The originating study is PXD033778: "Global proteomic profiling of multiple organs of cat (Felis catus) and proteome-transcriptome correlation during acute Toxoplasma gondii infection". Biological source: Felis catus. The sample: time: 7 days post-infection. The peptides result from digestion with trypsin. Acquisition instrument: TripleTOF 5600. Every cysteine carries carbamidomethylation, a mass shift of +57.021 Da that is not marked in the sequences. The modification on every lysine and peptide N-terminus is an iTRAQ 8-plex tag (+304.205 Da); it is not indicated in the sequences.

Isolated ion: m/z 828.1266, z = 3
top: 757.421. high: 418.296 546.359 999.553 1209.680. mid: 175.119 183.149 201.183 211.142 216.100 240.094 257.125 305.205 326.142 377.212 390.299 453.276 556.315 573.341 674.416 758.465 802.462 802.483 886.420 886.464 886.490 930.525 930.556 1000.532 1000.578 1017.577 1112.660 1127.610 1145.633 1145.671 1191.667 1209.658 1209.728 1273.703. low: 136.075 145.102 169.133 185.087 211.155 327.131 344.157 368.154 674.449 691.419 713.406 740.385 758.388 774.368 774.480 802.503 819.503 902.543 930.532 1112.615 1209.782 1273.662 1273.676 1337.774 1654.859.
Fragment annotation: y7+ = 757.421; y11+ = 1209.680; b1+ = 418.296; y9+ = 999.553; b2+ = 546.359; y8+ = 886.464; b3+ = 674.416; y5+ = 573.341; b6-NH3+ = 1000.532; y1+ = 175.119; b4+ = 802.462; b7+ = 1145.633; b6+ = 1017.577; b7-H2O+ = 1127.610; int. QS = 216.100; int. QQ = 257.125; y5-NH3+ = 556.315; y3+ = 377.212; a1+ = 390.299; y11-H2O+ = 1191.667; b8+ = 1273.676; y7-NH3+ = 740.385; int. QQS = 344.157; y10+ = 1112.615; a5+ = 902.543; a4+ = 774.480; b5+ = 930.532
Suggested sequence: LQQQQSQQPLLEPSPVTTR (confidence 99%)
Modifications: only the fixed ones | Formula: C100[13C]7H180N31[15N]O35 | Monoisotopic mass: 2481.3494 Da | Precursor error: +3.4 ppm | Matched intensity: 60% | Bonds covered: 15 of 18 | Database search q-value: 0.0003 | Species: Felis catus | Measured neutral mass: 2481.358 Da | Stretches of unproven order: P13-S14, P15-V16